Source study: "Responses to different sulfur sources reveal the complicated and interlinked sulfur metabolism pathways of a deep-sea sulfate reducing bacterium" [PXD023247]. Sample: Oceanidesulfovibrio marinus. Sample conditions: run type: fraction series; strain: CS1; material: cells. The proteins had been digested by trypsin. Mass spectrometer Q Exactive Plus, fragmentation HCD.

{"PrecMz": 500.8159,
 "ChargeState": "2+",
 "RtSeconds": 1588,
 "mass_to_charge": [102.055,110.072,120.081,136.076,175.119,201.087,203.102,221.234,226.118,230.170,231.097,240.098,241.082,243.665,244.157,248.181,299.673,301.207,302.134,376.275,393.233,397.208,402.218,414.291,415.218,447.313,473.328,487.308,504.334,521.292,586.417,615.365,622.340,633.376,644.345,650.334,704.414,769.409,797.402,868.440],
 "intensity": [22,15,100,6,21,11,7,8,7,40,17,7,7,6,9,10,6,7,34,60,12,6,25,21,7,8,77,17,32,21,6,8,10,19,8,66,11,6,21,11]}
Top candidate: TEALLPK[TMT6plex]
Posterior probability: 98%
Competing matches: nothing close
Molecular formula: C43[13C]4H82N9[15N]O13 | Calculated monoisotopic mass: 999.6167 Da | Error: +0.5 ppm | Matched intensity: 35% | Protein: Transcription termination/antitermination protein NusA (nusA, A0A6P1ZGN3) | Organism: Oceanidesulfovibrio marinus
Fragment annotation: 473.328 is y2, 376.275 is y1, 230.170 is intact tag, 302.134 is b3, 102.055 is immonium E, 231.097 is b2, 203.102 is a2, 415.218 is b4, 397.208 is b4-H2O, 586.417 is y3